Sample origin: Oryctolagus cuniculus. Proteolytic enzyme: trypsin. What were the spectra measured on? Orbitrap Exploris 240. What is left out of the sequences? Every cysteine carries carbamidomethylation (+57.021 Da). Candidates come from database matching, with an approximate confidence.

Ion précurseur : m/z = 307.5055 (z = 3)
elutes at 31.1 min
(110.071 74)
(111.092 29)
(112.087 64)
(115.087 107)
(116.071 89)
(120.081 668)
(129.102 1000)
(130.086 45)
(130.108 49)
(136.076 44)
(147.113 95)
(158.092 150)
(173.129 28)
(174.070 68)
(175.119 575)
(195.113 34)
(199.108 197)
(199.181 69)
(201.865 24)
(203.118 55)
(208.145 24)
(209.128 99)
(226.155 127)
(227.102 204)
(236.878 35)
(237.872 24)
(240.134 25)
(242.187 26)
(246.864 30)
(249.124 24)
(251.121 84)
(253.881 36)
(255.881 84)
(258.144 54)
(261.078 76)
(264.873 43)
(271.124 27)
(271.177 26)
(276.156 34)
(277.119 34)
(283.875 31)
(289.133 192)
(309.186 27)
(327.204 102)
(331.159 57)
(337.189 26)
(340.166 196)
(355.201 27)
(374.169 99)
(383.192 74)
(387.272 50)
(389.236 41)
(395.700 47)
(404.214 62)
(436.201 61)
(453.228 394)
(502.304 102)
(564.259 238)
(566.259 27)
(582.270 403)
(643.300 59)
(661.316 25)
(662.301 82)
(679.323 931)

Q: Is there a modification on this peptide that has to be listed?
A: The answer is no.

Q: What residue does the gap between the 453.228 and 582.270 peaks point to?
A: That is a gap of 129.042, so it matches glutamate (E) (residue mass 129.043).

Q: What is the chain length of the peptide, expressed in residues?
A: Residues: 7.

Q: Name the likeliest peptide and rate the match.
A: LKPEFMR
Conf.: 0.98
Other contenders: none

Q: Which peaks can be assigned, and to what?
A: 112.087: Imm-R-NH3, 120.081: Imm-F, 158.092: y1-NH3, 175.119: y1, 199.108: internal-PE-CO, 226.155: internal-KP, 227.102: internal-PE, 242.187: b2, 249.124: internal-EF-CO, 277.119: internal-EF, 289.133: y2-NH3, 331.159: y5-H2O++, 337.189: internal-KPE-H2O, 340.166: y5++, 355.201: internal-KPE, 374.169: internal-PEF, 395.700: y6-NH3++, 404.214: y6++, 436.201: y3-NH3, 453.228: y3, 564.259: y4-H2O, 582.270: y4, 661.316: y5-H2O, 662.301: y5-NH3, 679.323: y5

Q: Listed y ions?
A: y1, y3, y4, y5 and y6.

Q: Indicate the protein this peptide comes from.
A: 1-phosphatidylinositol 4,5-bisphosphate phosphodiesterase (PLCB1, A0A5F9CT82), residues 649 to 655.

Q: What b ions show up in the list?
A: b2.